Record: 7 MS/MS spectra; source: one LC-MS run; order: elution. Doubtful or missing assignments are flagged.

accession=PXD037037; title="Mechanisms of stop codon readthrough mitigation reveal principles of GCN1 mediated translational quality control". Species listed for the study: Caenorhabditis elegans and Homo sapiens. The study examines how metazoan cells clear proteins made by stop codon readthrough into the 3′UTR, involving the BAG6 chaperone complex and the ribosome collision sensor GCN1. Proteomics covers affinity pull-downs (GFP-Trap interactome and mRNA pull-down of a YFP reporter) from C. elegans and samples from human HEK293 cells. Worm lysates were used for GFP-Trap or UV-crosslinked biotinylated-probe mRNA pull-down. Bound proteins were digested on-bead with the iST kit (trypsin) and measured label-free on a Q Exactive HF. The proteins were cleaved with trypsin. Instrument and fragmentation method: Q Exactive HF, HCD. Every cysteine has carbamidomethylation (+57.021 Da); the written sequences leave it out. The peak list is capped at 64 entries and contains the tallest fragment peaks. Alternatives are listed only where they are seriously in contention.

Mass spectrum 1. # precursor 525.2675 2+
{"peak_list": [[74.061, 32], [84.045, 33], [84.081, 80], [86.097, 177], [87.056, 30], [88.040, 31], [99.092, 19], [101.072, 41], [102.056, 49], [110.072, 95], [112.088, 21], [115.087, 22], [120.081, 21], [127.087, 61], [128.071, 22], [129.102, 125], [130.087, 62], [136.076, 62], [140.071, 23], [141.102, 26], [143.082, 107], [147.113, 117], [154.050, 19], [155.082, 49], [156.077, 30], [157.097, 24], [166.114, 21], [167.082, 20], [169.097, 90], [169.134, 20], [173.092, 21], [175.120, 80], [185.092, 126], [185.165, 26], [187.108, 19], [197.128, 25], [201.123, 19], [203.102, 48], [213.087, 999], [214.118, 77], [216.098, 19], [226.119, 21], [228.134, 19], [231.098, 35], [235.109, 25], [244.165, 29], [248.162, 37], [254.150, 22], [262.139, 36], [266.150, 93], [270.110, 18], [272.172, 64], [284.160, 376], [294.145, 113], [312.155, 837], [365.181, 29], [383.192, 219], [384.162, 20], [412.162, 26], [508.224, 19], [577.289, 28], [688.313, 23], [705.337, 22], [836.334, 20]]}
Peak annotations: y1 +K (147.11) | y2 +T (248.16) | y5 +AEE (577.29) | y6 +Q (705.34) | b2 +ET (231.10) | y1-H2O (129.10) | y1-NH3 (130.09) | y6-NH3 (688.31) | b2-H2O (213.09) | a1 (102.06) | a2 (203.10) | immonium T (74.06) | immonium E-H2O (84.05) | immonium K-NH3 (84.08) | immonium L/I (86.10) | immonium Q (101.07)
Peptide: ETLQAEETK as its M+1 isotope
Certainty: 0.90

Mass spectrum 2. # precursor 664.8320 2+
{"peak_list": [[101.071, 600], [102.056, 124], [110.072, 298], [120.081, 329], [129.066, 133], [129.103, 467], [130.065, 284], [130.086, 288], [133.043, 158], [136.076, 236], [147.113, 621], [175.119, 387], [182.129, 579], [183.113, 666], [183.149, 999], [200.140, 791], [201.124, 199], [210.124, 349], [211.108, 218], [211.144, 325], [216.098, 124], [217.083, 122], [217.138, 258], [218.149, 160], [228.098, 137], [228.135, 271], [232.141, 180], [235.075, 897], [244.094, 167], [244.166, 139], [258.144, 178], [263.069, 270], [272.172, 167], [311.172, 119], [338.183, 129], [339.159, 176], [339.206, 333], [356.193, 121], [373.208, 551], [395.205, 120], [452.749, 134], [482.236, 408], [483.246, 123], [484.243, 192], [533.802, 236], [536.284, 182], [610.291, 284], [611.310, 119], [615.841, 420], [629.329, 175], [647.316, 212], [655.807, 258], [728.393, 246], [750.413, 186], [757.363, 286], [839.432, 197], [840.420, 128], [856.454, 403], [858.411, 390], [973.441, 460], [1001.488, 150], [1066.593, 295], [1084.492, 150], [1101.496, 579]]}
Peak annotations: -
Peptide: no reliable match

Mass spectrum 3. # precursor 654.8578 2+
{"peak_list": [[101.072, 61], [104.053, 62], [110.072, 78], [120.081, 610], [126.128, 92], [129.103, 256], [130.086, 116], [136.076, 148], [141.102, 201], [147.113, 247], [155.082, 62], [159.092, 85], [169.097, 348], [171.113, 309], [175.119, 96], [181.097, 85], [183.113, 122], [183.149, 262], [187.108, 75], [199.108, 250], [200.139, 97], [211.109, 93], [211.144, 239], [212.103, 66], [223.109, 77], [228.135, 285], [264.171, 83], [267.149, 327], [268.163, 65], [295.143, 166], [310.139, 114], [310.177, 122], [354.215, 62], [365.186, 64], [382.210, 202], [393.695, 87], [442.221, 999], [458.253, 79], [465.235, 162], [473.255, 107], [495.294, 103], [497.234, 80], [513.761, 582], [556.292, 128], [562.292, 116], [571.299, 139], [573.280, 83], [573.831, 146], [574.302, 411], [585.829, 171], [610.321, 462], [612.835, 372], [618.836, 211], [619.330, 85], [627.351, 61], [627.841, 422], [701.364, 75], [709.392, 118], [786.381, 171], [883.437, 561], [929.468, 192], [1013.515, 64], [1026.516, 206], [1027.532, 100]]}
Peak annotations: y1 +R (175.12) | y7 (701.36) | y9 +PM (929.47) | y9²⁺ (465.24) | y10 +P (1026.52) | y10²⁺ (513.76) | y12²⁺ +PL (618.84) | b2 +AP (169.10) | y12-NH3²⁺ (610.32) | b3-H2O (264.17) | a2 (141.10) | immonium Q (101.07) | immonium M (104.05)
Peptide: APLPPMANAAQAR as its M+1 isotope
Certainty: 0.90

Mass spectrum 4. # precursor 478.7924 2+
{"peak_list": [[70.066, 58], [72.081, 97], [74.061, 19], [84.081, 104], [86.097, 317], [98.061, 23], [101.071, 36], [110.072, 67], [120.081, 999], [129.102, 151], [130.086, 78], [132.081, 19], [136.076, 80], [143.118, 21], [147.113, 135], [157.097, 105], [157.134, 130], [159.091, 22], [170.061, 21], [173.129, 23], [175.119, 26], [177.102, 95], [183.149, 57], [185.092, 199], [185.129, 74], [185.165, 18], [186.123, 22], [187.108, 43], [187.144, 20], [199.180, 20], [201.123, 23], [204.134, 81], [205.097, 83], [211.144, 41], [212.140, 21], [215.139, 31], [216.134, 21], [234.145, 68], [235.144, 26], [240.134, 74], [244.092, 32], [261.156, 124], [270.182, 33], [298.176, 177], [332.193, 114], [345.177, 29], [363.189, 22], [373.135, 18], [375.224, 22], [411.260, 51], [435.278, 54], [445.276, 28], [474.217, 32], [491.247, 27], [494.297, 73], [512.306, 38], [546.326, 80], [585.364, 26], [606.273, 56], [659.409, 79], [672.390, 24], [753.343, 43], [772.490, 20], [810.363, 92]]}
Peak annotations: y1 +K (147.11) | y3 +LD (375.22) | y5 +PL (585.36) | y6 +S (672.39) | b2 +AL (185.13) | y1-H2O (129.10) | y1-NH3 (130.09) | a2 (157.13) | immonium P (70.07) | immonium V (72.08) | immonium K-NH3 (84.08) | immonium L/I (86.10)
Peptide: ALVSPLLDK as its M+1 isotope
Certainty: 0.60

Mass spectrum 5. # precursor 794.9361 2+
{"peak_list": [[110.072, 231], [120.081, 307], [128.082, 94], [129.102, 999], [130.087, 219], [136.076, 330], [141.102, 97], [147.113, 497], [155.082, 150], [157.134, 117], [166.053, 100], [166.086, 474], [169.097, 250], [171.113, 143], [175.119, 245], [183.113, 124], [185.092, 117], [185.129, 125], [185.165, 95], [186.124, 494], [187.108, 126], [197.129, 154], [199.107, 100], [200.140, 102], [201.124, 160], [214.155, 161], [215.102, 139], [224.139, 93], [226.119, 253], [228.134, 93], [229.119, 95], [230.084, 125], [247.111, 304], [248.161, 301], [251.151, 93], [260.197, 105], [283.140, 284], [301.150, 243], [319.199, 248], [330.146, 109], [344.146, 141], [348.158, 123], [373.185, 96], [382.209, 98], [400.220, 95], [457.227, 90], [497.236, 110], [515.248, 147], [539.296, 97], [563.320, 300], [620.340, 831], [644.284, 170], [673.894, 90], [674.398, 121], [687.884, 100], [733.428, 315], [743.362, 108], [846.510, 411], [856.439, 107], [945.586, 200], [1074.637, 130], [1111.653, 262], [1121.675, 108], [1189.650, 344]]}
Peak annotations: y1 +K (147.11) | y2 +L (260.20) | y10 (1111.65) | b2 +VM[Oxidation] (247.11) | b3 +T (348.16) | y1-H2O (129.10) | y1-NH3 (130.09) | b2-CH4SO (183.11) | b3-H2O (330.15)
Peptide: VM[Oxidation]TEPQNSLLAQLK as its M+1 isotope
Certainty: 0.50

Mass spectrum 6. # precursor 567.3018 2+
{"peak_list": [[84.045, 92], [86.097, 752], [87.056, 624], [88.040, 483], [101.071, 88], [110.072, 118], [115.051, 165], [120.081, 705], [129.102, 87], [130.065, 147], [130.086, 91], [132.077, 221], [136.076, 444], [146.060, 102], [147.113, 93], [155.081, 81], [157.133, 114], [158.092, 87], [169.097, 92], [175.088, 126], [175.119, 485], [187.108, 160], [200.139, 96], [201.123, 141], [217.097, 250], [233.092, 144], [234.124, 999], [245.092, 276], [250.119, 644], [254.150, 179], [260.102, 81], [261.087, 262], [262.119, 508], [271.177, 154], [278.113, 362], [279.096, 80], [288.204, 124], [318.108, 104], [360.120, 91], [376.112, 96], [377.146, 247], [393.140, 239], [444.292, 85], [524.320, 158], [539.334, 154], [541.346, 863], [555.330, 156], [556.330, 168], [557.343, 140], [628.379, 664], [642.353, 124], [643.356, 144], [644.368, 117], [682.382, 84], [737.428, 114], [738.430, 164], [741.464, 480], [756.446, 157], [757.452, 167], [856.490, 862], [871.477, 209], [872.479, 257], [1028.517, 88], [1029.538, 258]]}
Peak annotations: -
Peptide: unknown

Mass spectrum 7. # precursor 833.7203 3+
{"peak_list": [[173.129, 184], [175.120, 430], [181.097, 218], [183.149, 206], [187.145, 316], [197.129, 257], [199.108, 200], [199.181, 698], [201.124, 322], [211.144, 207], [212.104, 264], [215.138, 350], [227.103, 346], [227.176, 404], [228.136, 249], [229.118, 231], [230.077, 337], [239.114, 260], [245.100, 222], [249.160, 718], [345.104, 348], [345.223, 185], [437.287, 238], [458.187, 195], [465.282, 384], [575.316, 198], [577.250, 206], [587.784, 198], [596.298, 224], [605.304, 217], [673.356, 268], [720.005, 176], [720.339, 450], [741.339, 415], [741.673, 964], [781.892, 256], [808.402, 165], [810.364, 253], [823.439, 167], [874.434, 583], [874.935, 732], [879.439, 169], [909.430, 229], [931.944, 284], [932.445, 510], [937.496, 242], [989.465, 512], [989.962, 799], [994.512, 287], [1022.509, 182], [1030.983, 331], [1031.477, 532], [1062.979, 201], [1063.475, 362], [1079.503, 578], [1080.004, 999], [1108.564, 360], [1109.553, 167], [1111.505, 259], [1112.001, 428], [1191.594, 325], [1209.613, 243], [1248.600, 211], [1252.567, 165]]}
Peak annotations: y1 +R (175.12) | y3 +IG (345.22) | y5 +TE (575.32) | y11²⁺ (673.36) | y14²⁺ +WTD (874.43) | y15²⁺ +D (931.94) | y16²⁺ +D (989.47) | y17²⁺ +M[Oxidation] (1062.98) | y18²⁺ +P (1111.51) | y18³⁺ (741.34) | y17-CH4SO²⁺ (1030.98) | y18-CH4SO²⁺ (1079.50) | a2 (249.16) | y18³⁺ M+1 (741.67) | y14²⁺ M+1 (874.94) | y15²⁺ M+1 (932.45) | y16²⁺ M+1 (989.96) | y17-CH4SO²⁺ M+1 (1031.48) | y17²⁺ M+1 (1063.48) | y18-CH4SO²⁺ M+1 (1080.00) | y18²⁺ M+1 (1112.00)
Peptide: IYPM[Oxidation]DDWTDRINNCLTEIGR as its M+1 isotope
Certainty: 0.85